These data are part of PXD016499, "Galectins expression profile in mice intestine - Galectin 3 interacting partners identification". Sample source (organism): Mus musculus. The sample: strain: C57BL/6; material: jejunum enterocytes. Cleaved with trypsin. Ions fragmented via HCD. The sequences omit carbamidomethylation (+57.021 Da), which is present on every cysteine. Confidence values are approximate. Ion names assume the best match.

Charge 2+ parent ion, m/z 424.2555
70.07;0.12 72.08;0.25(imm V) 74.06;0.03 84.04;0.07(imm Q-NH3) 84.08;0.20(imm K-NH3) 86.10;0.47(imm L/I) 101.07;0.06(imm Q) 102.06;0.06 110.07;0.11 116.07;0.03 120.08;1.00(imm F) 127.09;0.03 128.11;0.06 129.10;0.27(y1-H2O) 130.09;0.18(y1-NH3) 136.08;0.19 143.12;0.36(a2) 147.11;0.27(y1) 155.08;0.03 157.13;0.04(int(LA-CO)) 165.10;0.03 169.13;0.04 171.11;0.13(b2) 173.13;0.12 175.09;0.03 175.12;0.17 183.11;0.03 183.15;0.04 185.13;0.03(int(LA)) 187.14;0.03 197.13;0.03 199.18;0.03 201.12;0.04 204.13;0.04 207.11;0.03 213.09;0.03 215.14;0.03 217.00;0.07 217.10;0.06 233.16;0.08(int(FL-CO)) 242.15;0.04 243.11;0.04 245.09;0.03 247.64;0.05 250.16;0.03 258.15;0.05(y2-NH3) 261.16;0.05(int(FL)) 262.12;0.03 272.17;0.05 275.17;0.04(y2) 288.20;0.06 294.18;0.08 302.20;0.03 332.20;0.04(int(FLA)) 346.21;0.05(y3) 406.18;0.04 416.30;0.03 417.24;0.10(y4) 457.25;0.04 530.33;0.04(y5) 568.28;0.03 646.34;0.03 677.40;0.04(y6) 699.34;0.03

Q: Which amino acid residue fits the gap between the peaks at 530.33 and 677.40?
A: The spacing comes out at 147.07. That corresponds to phenylalanine (F), residue mass 147.07.

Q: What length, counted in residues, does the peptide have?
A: Number of residues: 8.

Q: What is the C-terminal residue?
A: That is lysine (K).

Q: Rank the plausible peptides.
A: AVFLAAQK (secure, 99%)